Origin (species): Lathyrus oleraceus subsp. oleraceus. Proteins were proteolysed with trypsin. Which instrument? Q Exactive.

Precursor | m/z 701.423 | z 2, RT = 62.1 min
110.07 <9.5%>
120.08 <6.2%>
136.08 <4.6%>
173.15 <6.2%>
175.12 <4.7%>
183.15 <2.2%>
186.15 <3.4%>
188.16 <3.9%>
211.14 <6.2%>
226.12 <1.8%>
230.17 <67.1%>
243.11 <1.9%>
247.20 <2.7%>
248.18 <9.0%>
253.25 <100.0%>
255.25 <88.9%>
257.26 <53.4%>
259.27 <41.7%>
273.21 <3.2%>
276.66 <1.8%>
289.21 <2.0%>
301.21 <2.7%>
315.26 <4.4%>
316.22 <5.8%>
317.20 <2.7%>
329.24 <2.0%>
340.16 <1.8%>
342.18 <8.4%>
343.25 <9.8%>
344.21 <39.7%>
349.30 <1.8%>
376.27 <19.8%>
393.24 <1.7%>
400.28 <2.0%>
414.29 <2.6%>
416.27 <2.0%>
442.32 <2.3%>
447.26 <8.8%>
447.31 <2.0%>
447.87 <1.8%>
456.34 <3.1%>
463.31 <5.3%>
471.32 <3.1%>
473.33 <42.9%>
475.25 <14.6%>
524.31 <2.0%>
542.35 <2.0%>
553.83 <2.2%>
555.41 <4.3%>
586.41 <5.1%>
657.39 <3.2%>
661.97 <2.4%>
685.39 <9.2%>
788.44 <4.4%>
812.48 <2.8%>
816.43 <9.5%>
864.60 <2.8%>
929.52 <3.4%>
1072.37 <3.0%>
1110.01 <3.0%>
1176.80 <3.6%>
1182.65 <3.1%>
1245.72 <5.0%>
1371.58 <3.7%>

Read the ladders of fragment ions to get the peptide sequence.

Since the precursor at m/z 701.423 has charge 2+, its neutral mass is 1400.831 Da.

y series from the C-terminal end, starting value H2O + H+ (19.018):
y1 376.27: +357.25 = K(+229.16)
y2 473.33: +97.06 = P
y3 586.41: +113.08 = L/I
MH+ minus the last y ion: 815.43 = a gap, left open

b ions in order from the N-terminus, measured from a proton (1.007):
b1 344.21: +343.20 = N with the terminal +229.16
b2 475.25: +131.04 = M
b4 685.39: +210.14 = tentatively L/I + P, order unknown
b5 816.43: +131.04 = M
b6 929.52: +113.09 = L/I
From the last b ion to the whole peptide (MH+ - H2O): 454.31 = tentatively K(+229.16) + P, order unknown

The steps fix [TMT6plex]-NM<gap 210.14>MLPK[TMT6plex], where a mass stands for residues that they leave open. L = Leu or Ile.

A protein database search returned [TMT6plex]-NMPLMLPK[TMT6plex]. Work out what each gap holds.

Gap 210.14 -> PL (210.137)
Calculated mass 1400.829 Da; observed 1400.831 Da.

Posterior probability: 0.99
Peak assignments:
230.17 tag ion
316.22 a_1
342.18 internal MPL
344.21 b_1
376.27 y_1
447.26 a_2
473.33 y_2
475.25 b_2
586.41 y_3
657.39 a_4
685.39 b_4
788.44 a_5
816.43 b_5
929.52 b_6